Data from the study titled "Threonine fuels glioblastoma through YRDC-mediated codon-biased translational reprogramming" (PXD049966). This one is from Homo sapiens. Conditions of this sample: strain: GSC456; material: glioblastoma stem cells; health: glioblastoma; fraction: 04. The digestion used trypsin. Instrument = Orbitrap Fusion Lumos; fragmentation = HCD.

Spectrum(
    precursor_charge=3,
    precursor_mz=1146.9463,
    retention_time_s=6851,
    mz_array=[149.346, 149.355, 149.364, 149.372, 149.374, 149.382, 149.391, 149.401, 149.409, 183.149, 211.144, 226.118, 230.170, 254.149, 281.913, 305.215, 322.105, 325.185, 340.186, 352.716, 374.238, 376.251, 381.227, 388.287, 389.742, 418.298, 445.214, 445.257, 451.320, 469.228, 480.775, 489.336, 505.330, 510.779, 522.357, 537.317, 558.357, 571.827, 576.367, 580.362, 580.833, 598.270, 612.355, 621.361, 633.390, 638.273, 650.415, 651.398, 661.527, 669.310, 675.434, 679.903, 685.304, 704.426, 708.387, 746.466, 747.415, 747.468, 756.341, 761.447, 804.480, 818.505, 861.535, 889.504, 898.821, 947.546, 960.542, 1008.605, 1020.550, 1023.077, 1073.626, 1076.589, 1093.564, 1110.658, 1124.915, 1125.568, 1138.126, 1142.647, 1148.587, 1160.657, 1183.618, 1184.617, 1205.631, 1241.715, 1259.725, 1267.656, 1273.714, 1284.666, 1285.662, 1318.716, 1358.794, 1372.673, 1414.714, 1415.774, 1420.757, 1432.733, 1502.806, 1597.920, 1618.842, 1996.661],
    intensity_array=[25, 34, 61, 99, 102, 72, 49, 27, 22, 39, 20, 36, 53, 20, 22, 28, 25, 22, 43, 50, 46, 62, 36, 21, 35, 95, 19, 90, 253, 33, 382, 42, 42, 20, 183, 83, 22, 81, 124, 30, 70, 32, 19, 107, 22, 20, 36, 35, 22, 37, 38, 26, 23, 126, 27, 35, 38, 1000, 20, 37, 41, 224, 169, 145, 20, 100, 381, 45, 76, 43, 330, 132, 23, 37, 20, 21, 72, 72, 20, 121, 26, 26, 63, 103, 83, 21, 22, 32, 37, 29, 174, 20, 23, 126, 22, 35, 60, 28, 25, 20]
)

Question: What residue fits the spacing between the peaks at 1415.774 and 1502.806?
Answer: Difference 87.032, in line with serine (S) (residue mass 87.032).

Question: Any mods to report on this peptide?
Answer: Yes. On the peptide: a TMTpro tag on the N-terminus, oxidation on M17 and a TMTpro tag on K28.

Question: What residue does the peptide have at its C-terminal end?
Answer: Lysine, K.

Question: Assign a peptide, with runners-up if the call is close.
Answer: [+304.2071]-LSAQGQAISVVGSLSSM[+15.9949]SPLEEEAPQAK[+304.2071] (99%)

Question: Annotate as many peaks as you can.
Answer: 451.320 = y(1); 522.357 = y(2); 650.415 = y(3); 747.468 = y(4); 374.238 = y(4)^2; 818.505 = y(5); 947.546 = y(6); 1076.589 = y(7); 1205.631 = y(8); 1318.716 = y(9); 1415.774 = y(10); 708.387 = y(10)^2; 1502.806 = y(11); 418.298 = b(1); 505.330 = b(2); 576.367 = b(3); 704.426 = b(4); 761.447 = b(5); 889.504 = b(6); 960.542 = b(7); 1073.626 = b(8); 1160.657 = b(9); 1259.725 = b(10); 1358.794 = b(11); 633.390 = y(3)-17; 558.357 = b(3)-18; 1142.647 = b(9)-18; 1241.715 = b(10)-18; 1597.920 = b(14)-18; 183.149 = internal PL-28; 211.144 = internal PL; 226.118 = internal PQ; 322.105 = internal SSM[+15.9949]; 340.186 = internal PLE; 445.214 = internal M[+15.9949]SPL; 469.228 = internal PLEE; 598.270 = internal PLEEE; 669.310 = internal PLEEEA; 305.215 = tag ion

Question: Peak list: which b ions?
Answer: b1, b2, b3, b4, b5, b6, b7, b8, b9, b10 and b11.

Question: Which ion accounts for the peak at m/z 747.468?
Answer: The peak at m/z 747.468 is y(4): the last 4 residues (PQAK), charge 1+.

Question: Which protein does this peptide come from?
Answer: Symplekin (SYMPK, Q92797), residues 493 to 520.

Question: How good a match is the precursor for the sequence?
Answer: The mass error is -1.1 ppm, as the calculated m/z is 1146.9476.